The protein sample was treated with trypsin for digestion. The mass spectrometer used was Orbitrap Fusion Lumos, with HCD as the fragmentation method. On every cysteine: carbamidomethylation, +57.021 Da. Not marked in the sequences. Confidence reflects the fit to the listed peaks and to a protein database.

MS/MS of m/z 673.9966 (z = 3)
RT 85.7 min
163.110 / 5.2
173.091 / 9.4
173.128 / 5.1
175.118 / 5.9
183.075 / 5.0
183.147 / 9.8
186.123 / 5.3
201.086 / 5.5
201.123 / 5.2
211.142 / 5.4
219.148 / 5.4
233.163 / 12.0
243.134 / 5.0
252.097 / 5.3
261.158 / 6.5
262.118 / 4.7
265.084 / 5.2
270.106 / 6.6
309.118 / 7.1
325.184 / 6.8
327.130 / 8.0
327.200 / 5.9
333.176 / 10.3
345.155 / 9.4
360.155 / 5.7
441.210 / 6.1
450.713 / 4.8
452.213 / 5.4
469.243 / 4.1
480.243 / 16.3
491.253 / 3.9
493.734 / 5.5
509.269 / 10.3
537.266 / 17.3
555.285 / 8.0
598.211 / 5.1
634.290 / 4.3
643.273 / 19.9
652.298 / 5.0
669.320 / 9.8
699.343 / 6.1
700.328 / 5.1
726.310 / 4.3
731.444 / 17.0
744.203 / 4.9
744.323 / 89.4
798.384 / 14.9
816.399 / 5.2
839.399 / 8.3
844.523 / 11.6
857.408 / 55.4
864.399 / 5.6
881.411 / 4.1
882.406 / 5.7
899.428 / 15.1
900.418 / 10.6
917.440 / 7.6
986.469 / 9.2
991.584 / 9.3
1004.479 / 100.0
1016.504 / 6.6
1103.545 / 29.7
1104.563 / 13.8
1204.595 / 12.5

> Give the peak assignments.
333.176 is y3 +GEK, 480.243 is y4 +F, 643.273 is y5 +M(diox), 744.323 is y6 +T, 857.408 is y7 +L, 1004.479 is y8 +F, 1103.545 is y9 +V, 1204.595 is y10 +T, 201.086 is b2 +EA, 555.285 is b6, 669.320 is b7 +N, 816.399 is b8 +F, 917.440 is b9 +T, 1016.504 is b10 +V, 726.310 is y6-H2O, 839.399 is y7-H2O, 986.469 is y8-H2O, 493.734 is y8-H2O 2+, 183.075 is b2-H2O, 270.106 is b3-H2O, 327.130 is b4-H2O, 537.266 is b6-H2O, 652.298 is b7-NH3, 798.384 is b8-H2O, 899.428 is b9-H2O, 900.418 is b9-NH3, 173.091 is a2, 173.128 is int(TV-CO), 183.147 is int(PI-CO), 201.123 is int(TV), 211.142 is int(PI), 233.163 is int(FL-CO), 261.158 is int(FL), 262.118 is int(NF), 265.084 is int(TM(diox)), 325.184 is int(PIN)

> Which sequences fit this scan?
EASGPINFTVFLTM(diox)FGEK
Confidence: strong

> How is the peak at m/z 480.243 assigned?
mz=480.243; ion=y4; description=the last 4 residues (FGEK), charge 1+

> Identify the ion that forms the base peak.
At m/z 1004.479 the ion is y8, which denotes the last 8 residues (FLTMFGEK), charge 1+.